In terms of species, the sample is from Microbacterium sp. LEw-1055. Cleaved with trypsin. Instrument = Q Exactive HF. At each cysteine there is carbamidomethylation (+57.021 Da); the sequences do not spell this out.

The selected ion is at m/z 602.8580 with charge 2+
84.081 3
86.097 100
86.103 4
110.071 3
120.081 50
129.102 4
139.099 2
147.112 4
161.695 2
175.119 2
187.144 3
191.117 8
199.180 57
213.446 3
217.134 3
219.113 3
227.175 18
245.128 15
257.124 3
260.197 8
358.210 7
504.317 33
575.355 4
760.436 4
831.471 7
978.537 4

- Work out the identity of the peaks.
  86.10 -> imm. L/I, 199.18 -> a2, 120.08 -> imm. F, 504.32 -> y4, 227.18 -> b2, 245.13 -> int. PF, 260.20 -> y2, 191.12 -> int. FA-CO, 831.47 -> y8, 358.21 -> int. PFL, 760.44 -> y7, 575.36 -> y5, 978.54 -> y9, 147.11 -> y1, 129.10 -> y1-H2O, 217.13 -> int. PF-CO, 257.12 -> int. ANA, 219.11 -> int. FA, 84.08 -> imm. K-NH3

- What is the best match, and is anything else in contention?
    LIFANAAPFLK - firm, 99%

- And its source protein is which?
  5-carboxymethyl-2-hydroxymuconate semialdehyde dehydrogenase (hpaE, A0A2T7WYQ2, Microbacterium testaceum), residues 249 to 259 (not unique: other genes encoding it, 2).